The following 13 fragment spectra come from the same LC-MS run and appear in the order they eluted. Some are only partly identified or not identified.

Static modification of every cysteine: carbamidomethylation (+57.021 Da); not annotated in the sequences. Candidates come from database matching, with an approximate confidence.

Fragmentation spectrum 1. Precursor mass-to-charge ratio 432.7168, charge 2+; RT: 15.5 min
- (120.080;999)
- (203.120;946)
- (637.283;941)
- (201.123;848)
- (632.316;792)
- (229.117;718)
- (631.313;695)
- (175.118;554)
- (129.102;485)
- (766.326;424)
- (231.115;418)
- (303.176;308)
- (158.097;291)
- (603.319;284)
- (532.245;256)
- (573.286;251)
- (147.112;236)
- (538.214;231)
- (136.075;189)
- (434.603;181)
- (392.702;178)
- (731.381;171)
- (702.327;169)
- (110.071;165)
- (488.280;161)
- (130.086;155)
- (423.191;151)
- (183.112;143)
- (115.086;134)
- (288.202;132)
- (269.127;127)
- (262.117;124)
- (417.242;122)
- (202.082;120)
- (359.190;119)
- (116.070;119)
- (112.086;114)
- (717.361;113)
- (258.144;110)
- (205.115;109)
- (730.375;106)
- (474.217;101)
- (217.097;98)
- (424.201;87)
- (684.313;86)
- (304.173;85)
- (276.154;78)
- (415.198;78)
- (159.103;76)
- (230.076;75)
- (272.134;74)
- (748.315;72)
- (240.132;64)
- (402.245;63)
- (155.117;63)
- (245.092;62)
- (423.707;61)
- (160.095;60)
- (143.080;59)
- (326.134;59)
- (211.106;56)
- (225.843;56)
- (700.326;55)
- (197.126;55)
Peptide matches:
1. FNSNLNR 60%
Observed mass: 863.419 Da
Peaks accounted for:
175.118	y1
402.245	y3
603.319	y5
717.361	y6
262.117	b2
272.134	y2-NH3
245.092	b2-NH3
424.201	prec-NH3^2
112.086	immonium R-NH3
120.080	immonium F

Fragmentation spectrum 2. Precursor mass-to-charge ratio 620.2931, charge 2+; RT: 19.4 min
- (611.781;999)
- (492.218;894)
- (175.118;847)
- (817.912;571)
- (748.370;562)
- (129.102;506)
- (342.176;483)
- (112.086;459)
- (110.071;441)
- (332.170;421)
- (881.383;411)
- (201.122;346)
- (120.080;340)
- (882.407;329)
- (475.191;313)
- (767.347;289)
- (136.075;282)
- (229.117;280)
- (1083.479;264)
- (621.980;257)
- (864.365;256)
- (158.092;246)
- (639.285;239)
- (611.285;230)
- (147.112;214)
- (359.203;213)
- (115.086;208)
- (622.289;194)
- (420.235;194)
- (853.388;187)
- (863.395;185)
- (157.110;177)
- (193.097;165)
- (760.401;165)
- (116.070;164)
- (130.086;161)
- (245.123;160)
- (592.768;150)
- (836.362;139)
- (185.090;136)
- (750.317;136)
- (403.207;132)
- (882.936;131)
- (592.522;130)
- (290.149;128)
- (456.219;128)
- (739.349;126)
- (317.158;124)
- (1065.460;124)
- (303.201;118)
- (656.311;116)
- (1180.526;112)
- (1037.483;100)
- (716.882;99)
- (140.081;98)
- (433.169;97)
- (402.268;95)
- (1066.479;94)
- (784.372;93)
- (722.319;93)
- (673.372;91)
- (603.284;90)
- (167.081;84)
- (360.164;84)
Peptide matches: unidentified
Observed mass: 1238.572 Da

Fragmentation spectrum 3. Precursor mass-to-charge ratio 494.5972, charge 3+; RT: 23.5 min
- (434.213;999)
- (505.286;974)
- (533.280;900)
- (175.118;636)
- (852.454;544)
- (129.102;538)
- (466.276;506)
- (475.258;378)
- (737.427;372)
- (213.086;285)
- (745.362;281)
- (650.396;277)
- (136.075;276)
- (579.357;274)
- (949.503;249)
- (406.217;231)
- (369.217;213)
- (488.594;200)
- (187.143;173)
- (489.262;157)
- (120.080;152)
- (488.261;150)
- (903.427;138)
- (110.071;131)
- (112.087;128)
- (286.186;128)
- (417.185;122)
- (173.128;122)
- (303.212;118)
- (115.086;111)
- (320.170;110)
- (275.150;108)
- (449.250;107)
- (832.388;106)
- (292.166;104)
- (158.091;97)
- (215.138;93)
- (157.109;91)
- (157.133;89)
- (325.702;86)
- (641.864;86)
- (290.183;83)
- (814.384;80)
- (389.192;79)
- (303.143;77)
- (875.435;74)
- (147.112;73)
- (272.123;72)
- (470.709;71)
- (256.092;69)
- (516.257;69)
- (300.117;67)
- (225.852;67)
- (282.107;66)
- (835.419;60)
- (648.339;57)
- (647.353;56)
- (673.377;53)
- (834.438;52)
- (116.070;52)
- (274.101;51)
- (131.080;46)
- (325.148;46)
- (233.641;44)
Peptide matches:
1. RYNVPN[Deamidated]SAIYKR 99%
Modifications: deamidation on N6
From protein: Protein polybromo-1 (PBRM1, Q86U86)
Protein positions: 461-472
Taxon: Homo sapiens
Observed mass: 1480.770 Da
Peaks accounted for:
175.118	y1
303.212	y2
466.276	y3
233.641	y3^2
579.357	y4
290.183	y4^2
650.396	y5
325.702	y5^2
737.427	y6
369.217	y6^2
852.454	y7
949.503	y8
475.258	y8^2
320.170	b2
434.213	b3
533.280	b4
745.362	b6
832.388	b7
903.427	b8
157.109	y1-H2O
158.091	y1-NH3
286.186	y2-NH3
449.250	y3-NH3
834.438	y7-H2O
835.419	y7-NH3
303.143	b2-NH3
417.185	b3-NH3
516.257	b4-NH3
814.384	b7-H2O
406.217	a3
505.286	a4
875.435	a8
488.594	prec-H2O^3
213.086	internal-PN[Deamidated]
256.092	internal-N[Deamidated]SA-H2O
274.101	internal-N[Deamidated]SA
282.107	internal-PN[Deamidated]S-H2O
292.166	internal-YK
300.117	internal-PN[Deamidated]S
112.087	immonium R-NH3
136.075	immonium Y

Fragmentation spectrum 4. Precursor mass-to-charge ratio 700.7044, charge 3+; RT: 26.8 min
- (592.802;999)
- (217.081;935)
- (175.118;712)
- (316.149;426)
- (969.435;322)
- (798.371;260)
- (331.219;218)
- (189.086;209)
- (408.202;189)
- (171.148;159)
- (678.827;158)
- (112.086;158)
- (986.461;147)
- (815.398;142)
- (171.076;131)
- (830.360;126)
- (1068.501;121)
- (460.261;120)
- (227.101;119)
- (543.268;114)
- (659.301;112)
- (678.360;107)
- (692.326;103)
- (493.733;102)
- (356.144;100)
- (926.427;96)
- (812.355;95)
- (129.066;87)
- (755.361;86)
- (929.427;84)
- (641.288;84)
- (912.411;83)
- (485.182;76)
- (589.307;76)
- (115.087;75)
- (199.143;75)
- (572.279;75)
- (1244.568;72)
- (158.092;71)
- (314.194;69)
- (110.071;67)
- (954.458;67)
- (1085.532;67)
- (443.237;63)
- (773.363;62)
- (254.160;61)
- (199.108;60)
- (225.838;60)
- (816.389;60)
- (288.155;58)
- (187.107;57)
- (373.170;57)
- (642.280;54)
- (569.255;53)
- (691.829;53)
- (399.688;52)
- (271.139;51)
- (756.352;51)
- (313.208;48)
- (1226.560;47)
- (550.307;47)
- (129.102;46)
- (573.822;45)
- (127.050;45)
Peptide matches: no confident match
Observed mass: 2099.091 Da

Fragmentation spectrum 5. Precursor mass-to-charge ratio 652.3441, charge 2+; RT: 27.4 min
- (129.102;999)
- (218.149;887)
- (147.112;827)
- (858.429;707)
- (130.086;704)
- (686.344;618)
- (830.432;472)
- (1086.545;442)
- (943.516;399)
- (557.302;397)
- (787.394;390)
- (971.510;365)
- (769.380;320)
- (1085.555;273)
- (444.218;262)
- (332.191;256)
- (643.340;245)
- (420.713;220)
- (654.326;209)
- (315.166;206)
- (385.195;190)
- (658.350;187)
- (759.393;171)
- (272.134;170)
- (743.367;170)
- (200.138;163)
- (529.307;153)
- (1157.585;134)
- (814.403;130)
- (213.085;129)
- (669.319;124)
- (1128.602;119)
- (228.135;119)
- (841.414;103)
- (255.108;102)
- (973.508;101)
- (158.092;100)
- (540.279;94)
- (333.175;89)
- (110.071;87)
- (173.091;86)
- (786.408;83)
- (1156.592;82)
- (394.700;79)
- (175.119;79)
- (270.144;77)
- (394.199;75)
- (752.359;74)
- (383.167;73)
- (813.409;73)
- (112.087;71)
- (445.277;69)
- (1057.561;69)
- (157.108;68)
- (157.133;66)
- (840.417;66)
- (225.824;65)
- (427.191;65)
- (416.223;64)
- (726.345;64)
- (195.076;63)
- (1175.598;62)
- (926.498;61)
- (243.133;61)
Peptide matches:
1. RDTALETALN[Deamidated]AK 60%
2. RDTALETALNAK selected as M+1 35%
The 1 Da shift has two readings: isotope or deamidation.
From protein: SWI/SNF-related matrix-associated actin-dependent regulator of chromatin subfamily A member 4 (SMARCA4, P51532)
Protein positions: 426-437
Taxon: Homo sapiens
Observed mass: 1302.674 Da
Peaks accounted for, assuming the first:
147.112	y1
218.149	y2
333.175	y3
272.134	b2
444.218	b4
557.302	b5
686.344	b6
787.394	b7
394.199	b7^2
858.429	b8
971.510	b9
1086.545	b10
1157.585	b11
129.102	y1-H2O
130.086	y1-NH3
200.138	y2-H2O
315.166	y3-H2O
255.108	b2-NH3
427.191	b4-NH3
540.279	b5-NH3
669.319	b6-NH3
769.380	b7-H2O
385.195	b7-H2O^2
840.417	b8-H2O
420.713	b8-H2O^2
416.223	a4
529.307	a5
658.350	a6
759.393	a7
830.432	a8
943.516	a9
643.340	prec-H2O^2
173.091	internal-TA
243.133	internal-LE
112.087	immonium R-NH3

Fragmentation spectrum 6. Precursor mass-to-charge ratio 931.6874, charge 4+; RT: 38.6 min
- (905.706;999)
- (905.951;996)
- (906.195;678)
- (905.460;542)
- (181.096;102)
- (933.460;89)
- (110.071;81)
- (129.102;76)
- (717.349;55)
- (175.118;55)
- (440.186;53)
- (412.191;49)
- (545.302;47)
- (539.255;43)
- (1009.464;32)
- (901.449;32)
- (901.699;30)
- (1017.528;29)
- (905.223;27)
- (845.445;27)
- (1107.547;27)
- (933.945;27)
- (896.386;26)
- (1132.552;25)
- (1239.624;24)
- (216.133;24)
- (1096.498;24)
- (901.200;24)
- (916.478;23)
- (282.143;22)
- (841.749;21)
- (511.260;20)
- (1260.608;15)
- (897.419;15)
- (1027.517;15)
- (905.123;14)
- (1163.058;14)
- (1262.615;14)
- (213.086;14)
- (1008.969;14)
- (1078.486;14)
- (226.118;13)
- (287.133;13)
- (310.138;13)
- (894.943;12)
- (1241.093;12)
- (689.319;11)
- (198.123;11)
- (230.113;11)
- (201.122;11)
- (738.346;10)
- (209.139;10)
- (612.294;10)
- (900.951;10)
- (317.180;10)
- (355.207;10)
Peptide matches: no peptide assigned
Observed mass: 3722.720 Da

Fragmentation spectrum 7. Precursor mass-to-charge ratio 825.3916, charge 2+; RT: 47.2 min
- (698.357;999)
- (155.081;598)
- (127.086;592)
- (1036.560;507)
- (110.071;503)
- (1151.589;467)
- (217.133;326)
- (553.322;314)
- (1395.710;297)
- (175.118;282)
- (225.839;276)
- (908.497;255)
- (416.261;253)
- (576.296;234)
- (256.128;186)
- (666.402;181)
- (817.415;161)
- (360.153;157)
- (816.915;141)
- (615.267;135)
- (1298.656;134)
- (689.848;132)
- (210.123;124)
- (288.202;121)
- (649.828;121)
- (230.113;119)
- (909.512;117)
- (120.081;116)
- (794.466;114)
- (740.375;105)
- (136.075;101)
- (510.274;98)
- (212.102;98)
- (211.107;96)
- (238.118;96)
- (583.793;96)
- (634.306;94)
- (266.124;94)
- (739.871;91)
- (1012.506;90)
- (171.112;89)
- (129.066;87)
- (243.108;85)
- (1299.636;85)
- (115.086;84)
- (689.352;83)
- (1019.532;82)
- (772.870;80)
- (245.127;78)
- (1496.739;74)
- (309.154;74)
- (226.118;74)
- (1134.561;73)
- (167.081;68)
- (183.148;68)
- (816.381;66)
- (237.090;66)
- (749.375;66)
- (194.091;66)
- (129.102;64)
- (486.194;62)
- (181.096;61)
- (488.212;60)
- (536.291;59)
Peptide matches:
1. TPVANQSSNLTATQMS 45%
Observed mass: 1648.769 Da
Peaks accounted for:
237.090	y2
698.357	b7
1012.506	b10
181.096	b2-H2O
1395.710	b14-H2O
171.112	a2
816.381	prec-H2O^2

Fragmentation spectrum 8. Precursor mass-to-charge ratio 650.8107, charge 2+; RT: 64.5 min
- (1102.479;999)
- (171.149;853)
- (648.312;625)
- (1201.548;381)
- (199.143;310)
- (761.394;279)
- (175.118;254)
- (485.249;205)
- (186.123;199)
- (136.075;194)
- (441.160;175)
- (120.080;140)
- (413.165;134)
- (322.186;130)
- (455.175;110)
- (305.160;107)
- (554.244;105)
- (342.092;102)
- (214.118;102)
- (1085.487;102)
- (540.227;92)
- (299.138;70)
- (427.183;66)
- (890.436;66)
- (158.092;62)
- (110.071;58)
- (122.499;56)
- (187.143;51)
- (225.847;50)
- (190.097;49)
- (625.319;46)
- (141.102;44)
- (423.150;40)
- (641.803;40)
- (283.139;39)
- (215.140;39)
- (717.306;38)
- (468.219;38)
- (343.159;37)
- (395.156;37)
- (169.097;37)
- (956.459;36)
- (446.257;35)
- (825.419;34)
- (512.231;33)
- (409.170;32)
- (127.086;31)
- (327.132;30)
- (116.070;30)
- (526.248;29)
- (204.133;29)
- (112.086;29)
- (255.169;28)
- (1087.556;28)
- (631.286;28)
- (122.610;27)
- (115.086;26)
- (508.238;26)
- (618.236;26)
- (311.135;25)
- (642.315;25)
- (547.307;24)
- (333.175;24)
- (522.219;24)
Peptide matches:
1. VVD[Dehydrated]DEIYYFR 50%
2. VVDD[Dehydrated]EIYYFR 40%
These differ only in where the modification sits.
From protein: Protein polybromo-1 (PBRM1, Q86U86)
Protein positions: 1283-1292
Taxon: Homo sapiens
Observed mass: 1299.607 Da
Peaks accounted for, assuming the first:
175.118	y1
322.186	y2
485.249	y3
648.312	y4
761.394	y5
890.436	y6
1102.479	y8
1201.548	y9
199.143	b2
540.227	b5
158.092	y1-NH3
305.160	y2-NH3
468.219	y3-NH3
631.286	y4-NH3
522.219	b5-H2O
171.149	a2
512.231	a5
641.803	prec-H2O^2
299.138	internal-YY-CO
311.135	internal-YF
327.132	internal-YY
342.092	internal-D[Dehydrated]DE
441.160	internal-VD[Dehydrated]DE
455.175	internal-D[Dehydrated]DEI
112.086	immonium R-NH3
120.080	immonium F
136.075	immonium Y

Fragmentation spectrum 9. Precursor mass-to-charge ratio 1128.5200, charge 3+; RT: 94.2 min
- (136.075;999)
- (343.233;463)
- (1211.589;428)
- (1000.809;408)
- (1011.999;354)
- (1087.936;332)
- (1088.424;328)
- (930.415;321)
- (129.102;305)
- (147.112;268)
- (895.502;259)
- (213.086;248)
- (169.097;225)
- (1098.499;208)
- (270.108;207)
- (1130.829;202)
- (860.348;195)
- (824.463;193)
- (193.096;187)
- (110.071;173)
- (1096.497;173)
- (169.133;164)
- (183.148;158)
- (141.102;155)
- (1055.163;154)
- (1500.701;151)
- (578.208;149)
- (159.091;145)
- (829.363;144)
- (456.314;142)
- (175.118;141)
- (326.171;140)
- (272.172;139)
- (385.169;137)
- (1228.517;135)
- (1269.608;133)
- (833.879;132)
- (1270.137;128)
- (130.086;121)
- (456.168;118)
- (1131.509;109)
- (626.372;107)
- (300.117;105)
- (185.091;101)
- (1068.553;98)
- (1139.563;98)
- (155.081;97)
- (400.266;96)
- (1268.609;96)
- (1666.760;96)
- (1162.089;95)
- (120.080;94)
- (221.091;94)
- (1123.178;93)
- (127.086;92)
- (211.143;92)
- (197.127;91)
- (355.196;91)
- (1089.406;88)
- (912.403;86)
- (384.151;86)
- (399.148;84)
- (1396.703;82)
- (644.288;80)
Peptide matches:
1. GYYPDSYDTWIPASEIEASVEDAPTPEKPR 90%
Modifications: none
From protein: SWI/SNF complex subunit SMARCC2 (SMARCC2, Q8TAQ2)
Protein positions: 206-235
Taxon: Homo sapiens
Observed mass: 3382.538 Da
Peaks accounted for:
175.118	y1
272.172	y2
400.266	y3
626.372	y5
824.463	y7
895.502	y8
1139.563	y10
1396.703	y13
1011.999	y19^2
1068.553	y20^2
1269.608	y23^2
1500.701	y27^2
1000.809	y27^3
1055.163	y28^3
221.091	b2
384.151	b3
193.096	a2
300.117	internal-PDS
355.196	internal-PEK
385.169	internal-PASE
578.208	internal-PDSYD
136.075	immonium Y
159.091	immonium W

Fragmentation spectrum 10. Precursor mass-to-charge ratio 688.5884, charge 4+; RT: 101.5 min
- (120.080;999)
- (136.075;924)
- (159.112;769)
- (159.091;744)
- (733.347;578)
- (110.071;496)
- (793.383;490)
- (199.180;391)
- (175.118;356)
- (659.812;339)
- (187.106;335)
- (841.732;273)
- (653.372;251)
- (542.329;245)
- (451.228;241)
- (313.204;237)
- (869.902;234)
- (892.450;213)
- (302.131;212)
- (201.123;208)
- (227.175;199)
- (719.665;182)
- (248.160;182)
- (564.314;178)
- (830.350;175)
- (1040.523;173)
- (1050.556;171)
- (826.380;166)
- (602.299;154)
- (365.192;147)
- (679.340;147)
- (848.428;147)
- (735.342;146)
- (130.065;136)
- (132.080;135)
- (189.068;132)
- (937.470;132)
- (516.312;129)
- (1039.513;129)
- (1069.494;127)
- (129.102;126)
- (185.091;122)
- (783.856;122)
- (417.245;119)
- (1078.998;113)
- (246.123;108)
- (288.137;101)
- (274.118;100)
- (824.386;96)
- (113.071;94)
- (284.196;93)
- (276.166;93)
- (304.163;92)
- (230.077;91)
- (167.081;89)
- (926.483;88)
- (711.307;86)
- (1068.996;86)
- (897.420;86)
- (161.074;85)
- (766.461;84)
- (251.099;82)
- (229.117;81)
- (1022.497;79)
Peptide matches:
1. LLGMVVDVENLFMSVHKEEDTDTK selected as M+2 65%
Observed mass: 2750.324 Da (M+2 peak)
Peaks accounted for:
248.160	y2
783.856	y13^2
897.420	y15^2
1068.996	y18^2
841.732	y22^3
227.175	b2
284.196	b3
129.102	y1-H2O
199.180	a2
288.137	internal-GMV
110.071	immonium H
120.080	immonium F
1069.494	y18^2 13C

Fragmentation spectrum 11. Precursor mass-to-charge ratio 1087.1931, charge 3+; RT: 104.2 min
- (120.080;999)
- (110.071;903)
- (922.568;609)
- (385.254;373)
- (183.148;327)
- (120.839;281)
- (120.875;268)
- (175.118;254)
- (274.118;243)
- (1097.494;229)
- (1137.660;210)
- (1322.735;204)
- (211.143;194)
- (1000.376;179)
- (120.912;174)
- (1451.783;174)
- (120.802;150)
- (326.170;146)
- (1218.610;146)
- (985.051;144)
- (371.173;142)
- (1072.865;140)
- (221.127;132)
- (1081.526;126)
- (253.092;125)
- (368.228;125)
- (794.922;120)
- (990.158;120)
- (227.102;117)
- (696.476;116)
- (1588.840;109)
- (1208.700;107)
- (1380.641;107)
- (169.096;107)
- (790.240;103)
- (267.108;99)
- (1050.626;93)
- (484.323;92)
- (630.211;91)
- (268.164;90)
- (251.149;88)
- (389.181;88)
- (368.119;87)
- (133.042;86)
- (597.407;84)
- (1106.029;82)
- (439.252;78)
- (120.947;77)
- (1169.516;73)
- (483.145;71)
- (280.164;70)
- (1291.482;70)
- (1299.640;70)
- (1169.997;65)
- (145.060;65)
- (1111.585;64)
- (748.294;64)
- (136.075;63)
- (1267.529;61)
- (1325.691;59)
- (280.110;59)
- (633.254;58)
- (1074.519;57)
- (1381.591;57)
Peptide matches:
1. [Carbamyl]-TFPLCFDDHDPAVIHENASQPEVLVPIR 90%
Modifications: carbamylation on the N-terminus
From protein: SWI/SNF-related matrix-associated actin-dependent regulator of chromatin subfamily B member 1 (SMARCB1, Q12824)
Protein positions: 163-190
Taxon: Homo sapiens
Observed mass: 3258.557 Da
Peaks accounted for:
175.118	y1
385.254	y3
484.323	y4
597.407	y5
696.476	y6
922.568	y8
1050.626	y9
1137.660	y10
1208.700	y11
1322.735	y12
1451.783	y13
1588.840	y14
794.922	y14^2
985.051	y18^2
1299.640	y23^2
990.158	y26^3
145.060	b1
389.181	b3
1169.516	b20^2
368.228	y3-NH3
274.118	b2-H2O
371.173	b3-H2O
1081.526	prec-NH3^3
169.096	internal-PA
183.148	internal-PL-CO
211.143	internal-PL
227.102	internal-PE
251.149	internal-IH
253.092	internal-DH
267.108	internal-HE
268.164	internal-PAV
326.170	internal-PEV
368.119	internal-DDH
439.252	internal-PEVL
483.145	internal-DDHD
748.294	internal-PLCFDD
110.071	immonium H
120.080	immonium F
133.042	immonium C(cam)

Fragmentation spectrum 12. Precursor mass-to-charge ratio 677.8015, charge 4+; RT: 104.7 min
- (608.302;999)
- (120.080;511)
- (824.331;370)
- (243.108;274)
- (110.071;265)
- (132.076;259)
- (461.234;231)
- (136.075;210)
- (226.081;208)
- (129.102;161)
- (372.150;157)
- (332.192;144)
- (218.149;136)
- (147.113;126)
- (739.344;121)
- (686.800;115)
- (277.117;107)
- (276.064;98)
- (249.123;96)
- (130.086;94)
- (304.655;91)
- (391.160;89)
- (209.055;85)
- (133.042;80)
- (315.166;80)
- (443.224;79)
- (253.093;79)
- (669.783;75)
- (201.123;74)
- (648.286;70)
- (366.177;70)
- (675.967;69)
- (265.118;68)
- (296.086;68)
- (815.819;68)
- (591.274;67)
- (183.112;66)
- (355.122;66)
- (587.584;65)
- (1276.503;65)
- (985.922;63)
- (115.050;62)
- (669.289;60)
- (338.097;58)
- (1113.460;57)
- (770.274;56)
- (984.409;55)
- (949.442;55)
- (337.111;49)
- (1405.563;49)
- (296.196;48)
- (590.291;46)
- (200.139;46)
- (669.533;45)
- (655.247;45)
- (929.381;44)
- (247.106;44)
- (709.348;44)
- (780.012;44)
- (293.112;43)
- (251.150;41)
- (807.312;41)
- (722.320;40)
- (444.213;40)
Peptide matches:
1. NQEYETLDHLECD[Dehydrated]LNLMFENAK 20%
2. NQEYETLD[Dehydrated]HLECDLNLMFENAK 5%
These differ only in where the modification sits.
Observed mass: 2707.177 Da
Peaks accounted for, assuming the first:
147.113	y1
218.149	y2
332.192	y3
461.234	y4
608.302	y5
304.655	y5^2
739.344	y6
243.108	b2
372.150	b3
686.800	b11^2
129.102	y1-H2O
130.086	y1-NH3
200.139	y2-H2O
201.123	y2-NH3
315.166	y3-NH3
443.224	y4-H2O
590.291	y5-H2O
591.274	y5-NH3
722.320	y6-NH3
949.442	y8-NH3
226.081	b2-NH3
355.122	b3-NH3
249.123	internal-FE-CO
251.150	internal-HL
253.093	internal-DH
265.118	internal-EY-CO
277.117	internal-FE
293.112	internal-EY
366.177	internal-LDH
391.160	internal-FEN
110.071	immonium H
120.080	immonium F
133.042	immonium C(cam)
136.075	immonium Y

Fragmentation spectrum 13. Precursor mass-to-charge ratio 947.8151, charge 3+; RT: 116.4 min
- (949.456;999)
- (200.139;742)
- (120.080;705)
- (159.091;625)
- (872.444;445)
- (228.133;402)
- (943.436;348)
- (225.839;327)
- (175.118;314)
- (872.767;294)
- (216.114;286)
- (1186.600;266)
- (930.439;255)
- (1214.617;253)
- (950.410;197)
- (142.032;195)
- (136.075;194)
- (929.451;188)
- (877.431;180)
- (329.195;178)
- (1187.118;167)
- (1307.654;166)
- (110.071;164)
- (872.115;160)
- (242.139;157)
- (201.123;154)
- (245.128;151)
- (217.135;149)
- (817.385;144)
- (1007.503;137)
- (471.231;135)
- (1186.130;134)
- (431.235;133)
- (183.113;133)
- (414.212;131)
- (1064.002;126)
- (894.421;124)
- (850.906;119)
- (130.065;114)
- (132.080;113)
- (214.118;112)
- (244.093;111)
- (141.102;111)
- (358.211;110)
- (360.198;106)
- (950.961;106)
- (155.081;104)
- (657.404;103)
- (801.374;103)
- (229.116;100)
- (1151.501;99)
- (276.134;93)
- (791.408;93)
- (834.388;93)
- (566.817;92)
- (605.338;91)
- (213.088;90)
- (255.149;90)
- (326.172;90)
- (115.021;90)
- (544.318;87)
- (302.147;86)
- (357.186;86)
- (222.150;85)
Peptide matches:
1. NIWGPFLIISPASTLNNWHQEFTR 90%
Modifications: none
From protein: Chromatin-remodeling ATPase INO80 (INO80, Q9ULG1)
Protein positions: 565-588
Taxon: Homo sapiens
Observed mass: 2840.423 Da
Peaks accounted for:
175.118	y1
817.385	y6
850.906	y14^2
894.421	y15^2
950.961	y16^2
1007.503	y17^2
1214.617	y21^2
1307.654	y22^2
228.133	b2
414.212	b3
471.231	b4
200.139	a2
302.147	internal-GPF
358.211	internal-PFL
110.071	immonium H
120.080	immonium F
159.091	immonium W

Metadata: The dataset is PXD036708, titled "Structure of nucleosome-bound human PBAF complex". This one is from Homo sapiens. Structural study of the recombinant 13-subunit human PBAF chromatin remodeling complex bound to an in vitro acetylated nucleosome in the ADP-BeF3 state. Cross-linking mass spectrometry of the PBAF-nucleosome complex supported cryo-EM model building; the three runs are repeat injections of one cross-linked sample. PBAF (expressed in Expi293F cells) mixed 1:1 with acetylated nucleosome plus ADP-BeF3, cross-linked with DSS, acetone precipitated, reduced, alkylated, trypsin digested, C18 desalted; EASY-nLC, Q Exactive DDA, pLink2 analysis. Sample details: strain: Expi293F; material: purified recombinant PBAF complex bound to acetylated nucleosome; treatment: DSS cross-linking with ADP-BeF3. Digestion protease: trypsin. MS/MS on Q Exactive, fragmentation by HCD.